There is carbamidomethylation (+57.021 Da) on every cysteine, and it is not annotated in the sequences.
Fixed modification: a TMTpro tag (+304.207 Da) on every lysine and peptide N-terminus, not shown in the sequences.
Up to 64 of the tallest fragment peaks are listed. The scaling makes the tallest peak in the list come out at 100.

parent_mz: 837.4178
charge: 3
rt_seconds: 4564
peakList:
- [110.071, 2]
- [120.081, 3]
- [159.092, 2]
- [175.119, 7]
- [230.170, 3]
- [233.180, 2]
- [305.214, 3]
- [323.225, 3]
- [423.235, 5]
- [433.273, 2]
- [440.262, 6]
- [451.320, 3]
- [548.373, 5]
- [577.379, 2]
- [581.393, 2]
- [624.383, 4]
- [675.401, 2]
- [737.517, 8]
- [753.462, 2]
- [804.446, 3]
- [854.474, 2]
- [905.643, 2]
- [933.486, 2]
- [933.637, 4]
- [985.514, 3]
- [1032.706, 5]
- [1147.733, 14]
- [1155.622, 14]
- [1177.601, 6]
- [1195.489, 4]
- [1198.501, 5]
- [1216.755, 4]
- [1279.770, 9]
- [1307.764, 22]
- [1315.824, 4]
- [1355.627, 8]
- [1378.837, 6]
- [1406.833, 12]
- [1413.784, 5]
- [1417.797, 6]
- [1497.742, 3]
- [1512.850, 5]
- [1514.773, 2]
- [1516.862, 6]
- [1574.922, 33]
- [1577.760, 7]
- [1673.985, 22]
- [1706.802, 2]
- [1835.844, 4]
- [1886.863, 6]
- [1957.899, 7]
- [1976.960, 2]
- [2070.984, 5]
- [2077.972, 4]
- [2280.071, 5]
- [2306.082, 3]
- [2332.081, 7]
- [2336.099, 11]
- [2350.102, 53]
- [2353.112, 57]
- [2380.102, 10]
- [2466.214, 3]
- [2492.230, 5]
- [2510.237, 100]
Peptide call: QLEEETSPDGIMTEALPPAR + a sodium ion in place of a proton (+21.982 Da) (site open)
Probability: 90%
Source protein: NADH dehydrogenase [ubiquinone] 1 beta subcomplex subunit 9 (Ndufb9, B5DER0) | Protein positions: 139-158 | Taxon: Rattus norvegicus | Observed mass: 2509.232 Da
Annotated peaks:
175.119	y1
305.214	tag ion
423.235	y4-NH3
433.273	b1
440.262	y4
624.383	y6
675.401	b3
804.446	b4
854.474	y8
933.486	b5
985.514	y9
1155.622	y11
1355.627	b9
1577.760	y15
1706.802	y16
1835.844	y17
1886.863	b14
1957.899	b15
2070.984	b16
2077.972	y19
2510.237	parent

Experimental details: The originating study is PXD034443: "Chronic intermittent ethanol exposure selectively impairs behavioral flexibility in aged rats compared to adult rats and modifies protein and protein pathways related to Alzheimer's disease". The specimen is from Rattus norvegicus. Sample details: material: hippocampus; time: aged (70 weeks old at start); tmt mix: ethanol gavage and water gavage rats; fraction: 8. The digest was prepared with trypsin. Note that the instrument was Q Exactive HF.